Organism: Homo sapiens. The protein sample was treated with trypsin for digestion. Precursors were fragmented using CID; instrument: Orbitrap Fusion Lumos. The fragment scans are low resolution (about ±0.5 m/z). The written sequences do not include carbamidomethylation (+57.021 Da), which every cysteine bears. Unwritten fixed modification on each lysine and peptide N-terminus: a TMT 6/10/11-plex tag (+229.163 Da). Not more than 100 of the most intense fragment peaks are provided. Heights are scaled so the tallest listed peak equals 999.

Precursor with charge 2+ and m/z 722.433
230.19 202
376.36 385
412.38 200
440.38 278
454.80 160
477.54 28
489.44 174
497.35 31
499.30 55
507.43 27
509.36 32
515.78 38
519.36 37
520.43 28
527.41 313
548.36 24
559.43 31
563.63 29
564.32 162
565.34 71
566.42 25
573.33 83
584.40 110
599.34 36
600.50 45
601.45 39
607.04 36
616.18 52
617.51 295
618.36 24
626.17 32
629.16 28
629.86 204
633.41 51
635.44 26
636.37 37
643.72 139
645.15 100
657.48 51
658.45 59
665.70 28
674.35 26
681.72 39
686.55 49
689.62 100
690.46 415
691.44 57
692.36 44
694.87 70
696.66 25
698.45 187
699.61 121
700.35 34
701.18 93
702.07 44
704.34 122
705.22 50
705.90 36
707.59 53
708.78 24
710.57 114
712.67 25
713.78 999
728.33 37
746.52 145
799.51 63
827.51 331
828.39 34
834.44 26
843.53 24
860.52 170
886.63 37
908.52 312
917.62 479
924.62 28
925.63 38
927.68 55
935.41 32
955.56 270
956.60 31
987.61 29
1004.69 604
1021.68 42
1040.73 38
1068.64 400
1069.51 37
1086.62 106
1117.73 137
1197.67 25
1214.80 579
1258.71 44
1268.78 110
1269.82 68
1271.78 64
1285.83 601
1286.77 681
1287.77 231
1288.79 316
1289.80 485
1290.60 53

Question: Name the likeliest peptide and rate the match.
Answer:
* PLSGNEQLK [near certain, 99%]

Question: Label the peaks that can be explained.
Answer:
713.78 → prec-H2O++
1004.69 → y7
917.62 → y6
1068.64 → b8
376.36 → y1
827.51 → b6
527.41 → b3
617.51 → y3
440.38 → b2
955.56 → b7
412.38 → a2
698.45 → b5
489.44 → y2
860.52 → y5
746.52 → y4
1117.73 → y8
584.40 → b4
799.51 → a6
600.50 → y3-NH3
1069.51 → b8 M+1
828.39 → b6 M+1
509.36 → b3-H2O
559.43 → y8++
956.60 → b7 M+1
987.61 → y7-NH3
843.53 → y5-NH3
618.36 → y3 M+1

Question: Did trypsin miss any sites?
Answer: Count: 0.

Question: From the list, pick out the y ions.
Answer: y1, y2, y3, y4, y5, y6, y7 and y8.